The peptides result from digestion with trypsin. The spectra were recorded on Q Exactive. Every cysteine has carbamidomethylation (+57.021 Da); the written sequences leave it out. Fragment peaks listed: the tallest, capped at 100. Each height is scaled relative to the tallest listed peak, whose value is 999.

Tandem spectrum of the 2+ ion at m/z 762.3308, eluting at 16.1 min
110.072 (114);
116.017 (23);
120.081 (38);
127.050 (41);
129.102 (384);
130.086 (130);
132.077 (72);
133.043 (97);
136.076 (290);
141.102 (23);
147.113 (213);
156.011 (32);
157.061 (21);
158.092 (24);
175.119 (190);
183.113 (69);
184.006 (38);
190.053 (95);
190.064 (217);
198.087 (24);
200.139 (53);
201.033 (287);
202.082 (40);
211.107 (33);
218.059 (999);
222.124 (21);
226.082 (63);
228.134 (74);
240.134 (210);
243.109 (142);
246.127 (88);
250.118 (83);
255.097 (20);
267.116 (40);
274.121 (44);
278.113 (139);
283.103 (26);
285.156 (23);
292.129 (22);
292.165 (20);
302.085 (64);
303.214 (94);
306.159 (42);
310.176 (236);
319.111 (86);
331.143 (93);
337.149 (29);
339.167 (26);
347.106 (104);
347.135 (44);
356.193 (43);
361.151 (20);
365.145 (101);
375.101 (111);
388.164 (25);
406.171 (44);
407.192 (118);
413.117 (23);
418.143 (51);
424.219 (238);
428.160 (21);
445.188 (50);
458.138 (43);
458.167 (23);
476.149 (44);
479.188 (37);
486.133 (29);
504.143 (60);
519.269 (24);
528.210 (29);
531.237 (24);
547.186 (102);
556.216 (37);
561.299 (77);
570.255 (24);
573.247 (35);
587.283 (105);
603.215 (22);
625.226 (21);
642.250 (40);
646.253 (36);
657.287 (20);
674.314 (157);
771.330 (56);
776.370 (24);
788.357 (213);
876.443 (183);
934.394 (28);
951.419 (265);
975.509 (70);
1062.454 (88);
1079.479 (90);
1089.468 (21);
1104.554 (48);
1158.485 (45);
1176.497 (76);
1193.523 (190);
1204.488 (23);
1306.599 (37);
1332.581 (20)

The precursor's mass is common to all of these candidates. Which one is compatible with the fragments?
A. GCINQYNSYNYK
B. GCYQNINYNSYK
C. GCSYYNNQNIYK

GCINQYNSYNYK (A).

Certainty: 0.99
Annotation: 147.11 y(1), 310.18 y(2), 424.22 y(3), 587.28 y(4), 674.31 y(5), 788.36 y(6), 951.42 y(7), 1079.48 y(8), 1193.52 y(9), 1306.60 y(10), 218.06 b(2), 331.14 b(3), 445.19 b(4), 573.25 b(5), 129.10 y(1)-H2O, 130.09 y(1)-NH3, 292.17 y(2)-H2O, 407.19 y(3)-NH3, 570.26 y(4)-NH3, 657.29 y(5)-NH3, 771.33 y(6)-NH3, 934.39 y(7)-NH3, 1062.45 y(8)-NH3, 531.24 y(8)-H2O++, 1176.50 y(9)-NH3, 428.16 b(4)-NH3, 556.22 b(5)-NH3, 190.06 a(2), 200.14 internal IN-CO, 202.08 internal NS, 228.13 internal IN, 243.11 internal NQ, 246.13 internal CI-CO, 250.12 internal YN-CO, 274.12 internal CI, 278.11 internal YN, 292.13 internal QY, 347.14 internal YNS-H2O, 356.19 internal INQ, 365.15 internal YNS, 388.16 internal CIN, 406.17 internal NQY, 479.19 internal NSYN, 528.21 internal YNSY, 133.04 immonium C(cam), 136.08 immonium Y